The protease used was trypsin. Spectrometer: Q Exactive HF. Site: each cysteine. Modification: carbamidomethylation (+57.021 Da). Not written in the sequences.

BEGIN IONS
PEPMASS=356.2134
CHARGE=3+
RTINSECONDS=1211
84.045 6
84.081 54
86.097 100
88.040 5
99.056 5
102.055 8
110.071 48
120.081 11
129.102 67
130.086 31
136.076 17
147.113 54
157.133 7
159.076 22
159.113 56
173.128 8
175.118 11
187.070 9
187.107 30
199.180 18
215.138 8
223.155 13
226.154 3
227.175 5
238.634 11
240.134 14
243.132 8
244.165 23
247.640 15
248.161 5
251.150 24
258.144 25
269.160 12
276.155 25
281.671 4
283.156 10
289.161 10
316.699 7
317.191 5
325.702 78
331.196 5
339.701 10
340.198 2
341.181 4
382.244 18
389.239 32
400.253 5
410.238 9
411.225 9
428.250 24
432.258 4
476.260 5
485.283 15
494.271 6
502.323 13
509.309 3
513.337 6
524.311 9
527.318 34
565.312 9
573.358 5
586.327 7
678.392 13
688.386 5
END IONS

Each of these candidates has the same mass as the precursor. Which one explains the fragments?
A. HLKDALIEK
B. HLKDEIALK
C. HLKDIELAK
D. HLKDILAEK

Answer: A
The b and y ion matches total 13 for A, 6 for B, 6 for C and 7 for D.

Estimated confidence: 99%
Fragment assignments:
86.097 → immonium L/I
129.102 → y1-H2O+
147.113 → y1+
84.081 → immonium K-NH3
110.071 → immonium H
389.239 → y3+
130.086 → y1-NH3+
258.144 → y2-H2O+
276.155 → y2+
428.250 → internal-LKDA
251.150 → b2+
159.076 → internal-DA-CO
199.180 → internal-LI-CO
247.640 → b4++
223.155 → a2+
678.392 → b6+
502.323 → y4+
238.634 → b4-H2O++
283.156 → b5++
339.701 → b6++
565.312 → b5+
187.070 → internal-DA
102.055 → immonium E
215.138 → internal-IE-CO
243.132 → internal-IE
84.045 → immonium E-H2O
494.271 → b4+
88.040 → immonium D
476.260 → b4-H2O+
573.358 → y5+
227.175 → internal-LI
688.386 → y6+